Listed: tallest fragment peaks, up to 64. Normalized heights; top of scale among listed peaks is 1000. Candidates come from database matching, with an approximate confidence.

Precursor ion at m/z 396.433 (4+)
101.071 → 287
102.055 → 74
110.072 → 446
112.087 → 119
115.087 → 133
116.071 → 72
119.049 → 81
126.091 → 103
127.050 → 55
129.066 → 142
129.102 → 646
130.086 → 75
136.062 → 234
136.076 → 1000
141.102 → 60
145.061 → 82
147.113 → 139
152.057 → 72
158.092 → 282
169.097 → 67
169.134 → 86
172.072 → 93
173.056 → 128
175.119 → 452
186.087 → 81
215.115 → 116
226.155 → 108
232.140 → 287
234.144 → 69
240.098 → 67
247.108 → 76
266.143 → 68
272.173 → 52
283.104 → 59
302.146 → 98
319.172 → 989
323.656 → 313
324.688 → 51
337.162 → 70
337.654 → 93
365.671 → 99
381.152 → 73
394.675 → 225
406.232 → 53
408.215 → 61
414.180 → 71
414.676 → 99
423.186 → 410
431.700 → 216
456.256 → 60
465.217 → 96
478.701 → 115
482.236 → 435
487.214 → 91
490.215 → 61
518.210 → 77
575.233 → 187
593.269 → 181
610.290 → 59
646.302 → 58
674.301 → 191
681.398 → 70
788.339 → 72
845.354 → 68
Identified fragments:
175.12	y1
232.14	y2
319.17	y3
482.24	y4
610.29	y5
173.06	b2
381.15	b4
518.21	b5
575.23	b6
674.30	b7
337.65	b7++
788.34	b8
394.68	b8++
423.19	b9++
487.21	b10++
158.09	y1-NH3
215.12	y2-NH3
302.15	y3-NH3
593.27	y5-NH3
414.18	b9-H2O++
414.68	b9-NH3++
478.70	b10-NH3++
145.06	a2
490.22	a5
646.30	a7
129.07	GA internal
172.07	NG internal
186.09	GQ internal
101.07	Imm-Q
110.07	Imm-H
112.09	Imm-R-NH3
136.08	Imm-Y
Putative IDs:
1. DGAHHGVNGQQYSGR - high
PTMs: none
Molecular formula: C64H95N25O23
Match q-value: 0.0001
Source protein: HTH La-type RNA-binding domain-containing protein (NCU02720, Q7SGC9)
Protein's organism: Neurospora crassa
Precursor neutral mass: 1581.703 Da

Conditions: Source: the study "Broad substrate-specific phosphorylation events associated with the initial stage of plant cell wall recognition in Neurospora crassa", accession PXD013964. Species sampled: Neurospora crassa. Experimental condition: strain: FGSC 2489; genotype: wild type; medium: Vogel's salts, pre-grown on 2% sucrose; treatment: glucomannodextrins; dose: 2 mM; time: 2 minute. The proteins had been digested by trypsin. Instrument of acquisition: Q Exactive.